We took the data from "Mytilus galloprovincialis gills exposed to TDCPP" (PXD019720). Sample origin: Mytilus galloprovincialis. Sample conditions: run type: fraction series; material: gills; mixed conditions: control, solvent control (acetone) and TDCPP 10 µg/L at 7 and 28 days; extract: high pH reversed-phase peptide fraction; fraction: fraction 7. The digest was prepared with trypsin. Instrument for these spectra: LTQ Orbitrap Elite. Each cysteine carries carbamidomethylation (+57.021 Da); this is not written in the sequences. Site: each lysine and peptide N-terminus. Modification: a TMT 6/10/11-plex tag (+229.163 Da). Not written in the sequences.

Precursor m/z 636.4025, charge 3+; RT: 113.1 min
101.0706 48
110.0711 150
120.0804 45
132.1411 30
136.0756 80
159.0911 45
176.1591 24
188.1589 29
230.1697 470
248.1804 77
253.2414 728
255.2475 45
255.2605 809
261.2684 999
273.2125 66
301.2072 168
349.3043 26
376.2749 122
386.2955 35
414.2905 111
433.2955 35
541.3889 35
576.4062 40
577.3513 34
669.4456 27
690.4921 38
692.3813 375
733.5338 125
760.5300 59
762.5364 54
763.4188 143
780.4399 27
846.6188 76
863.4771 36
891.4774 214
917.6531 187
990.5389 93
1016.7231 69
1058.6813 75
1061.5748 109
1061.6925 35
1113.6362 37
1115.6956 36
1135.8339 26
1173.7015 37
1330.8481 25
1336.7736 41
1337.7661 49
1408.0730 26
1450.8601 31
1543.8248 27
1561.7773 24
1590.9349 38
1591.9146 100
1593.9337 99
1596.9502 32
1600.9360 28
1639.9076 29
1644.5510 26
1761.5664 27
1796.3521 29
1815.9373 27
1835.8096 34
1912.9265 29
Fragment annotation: 376.2749 is y1, 733.5338 is y2, 846.6188 is y3, 917.6531 is y4, 1016.7231 is y5, 1330.8481 is y8, 301.2072 is b1, 414.2905 is b2, 577.3513 is b3, 692.3813 is b4, 763.4188 is b5, 891.4774 is b6, 990.5389 is b7, 1061.5748 is b8, 273.2125 is a1, 386.2955 is a2, 863.4771 is a6, 101.0706 is imm. Q, 136.0756 is imm. Y, 230.1697 is tag ion
Possible sequences:
- AIYDAQVAIKK, probability 99%
Modifications: only the fixed ones
Elemental formula: C80[13C]12H154N17[15N]3O22
Calculated mass: 1906.1860 Da
Intensity explained: 38%
Bonds covered: 10 of 10
Protein: Dynein heavy chain, axonemal (MGAL_10B063050, A0A8B6DPS1)
Residues: 559-569
Organism: Mytilus galloprovincialis
Measured neutral mass: 1906.186 Da
Order not fixed by the main ion series: none